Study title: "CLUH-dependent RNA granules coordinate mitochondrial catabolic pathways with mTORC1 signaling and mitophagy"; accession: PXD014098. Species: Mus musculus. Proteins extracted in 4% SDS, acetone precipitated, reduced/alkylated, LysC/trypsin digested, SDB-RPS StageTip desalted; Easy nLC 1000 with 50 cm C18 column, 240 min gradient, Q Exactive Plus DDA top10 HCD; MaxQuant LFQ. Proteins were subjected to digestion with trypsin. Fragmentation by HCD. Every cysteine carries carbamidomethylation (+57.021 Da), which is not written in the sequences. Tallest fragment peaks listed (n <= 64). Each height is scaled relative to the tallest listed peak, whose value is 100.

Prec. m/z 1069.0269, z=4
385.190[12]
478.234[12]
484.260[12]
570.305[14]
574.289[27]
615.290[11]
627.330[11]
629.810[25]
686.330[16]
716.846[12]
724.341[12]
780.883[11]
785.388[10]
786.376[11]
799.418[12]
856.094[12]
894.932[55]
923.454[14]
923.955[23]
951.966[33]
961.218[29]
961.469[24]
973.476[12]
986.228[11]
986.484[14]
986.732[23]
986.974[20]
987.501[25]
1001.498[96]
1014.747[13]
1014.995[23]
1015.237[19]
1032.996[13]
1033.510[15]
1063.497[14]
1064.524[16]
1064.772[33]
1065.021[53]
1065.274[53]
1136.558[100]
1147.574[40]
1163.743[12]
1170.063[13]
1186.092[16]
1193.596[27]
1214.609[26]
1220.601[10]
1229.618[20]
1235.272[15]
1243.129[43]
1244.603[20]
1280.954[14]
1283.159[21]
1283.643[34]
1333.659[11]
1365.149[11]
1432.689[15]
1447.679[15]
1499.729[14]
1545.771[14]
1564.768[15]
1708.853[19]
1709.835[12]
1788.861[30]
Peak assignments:
ion	m/z
y4	478.234
y5	615.290
y6	686.330
y7	799.418
y10	1147.574
y10++	574.289
y13	1447.679
y13++	724.341
y14++	780.883
y16	1788.861
y16++	894.932
y21++	1136.558
y22++	1186.092
y23++	1214.609
y35+++	1235.272
y36+++	1280.954
y37++++	986.228
b5	570.305
b6	627.330
b8	785.388
b14	1432.689
b14++	716.846
b15	1545.771
b16	1708.853
b17++	923.454
b18++	951.966
b19++	1001.498
b23++	1193.596
b24++	1243.129
b29++	1499.729
y11-NH3++	629.810
precursor-H2O++++	1064.524
precursor-NH3++++	1064.772
int. GVPM	385.190
int. PMVGV	484.260
b17++ isotope	923.955
y37++++ isotope	986.484
y37++++ 2nd isotope	986.732
precursor-NH3++++ isotope	1065.021
precursor-NH3++++ 2nd isotope	1065.274
Peptide: AFITHGGTNGIYEAIYHGVPMVGVPMLGDQPHNIAHMEAK (secure, 99%)
Mods: none
Formula: C191H290N52O54S3
Monoisotopic mass: 4272.0707 Da
Mass error: +1.8 ppm
Explained intensity: 71%
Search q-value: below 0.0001
Source protein: UDP-glucuronosyltransferase 2A3 (Ugt2a3, Q8BWQ1)
Organism: Mus musculus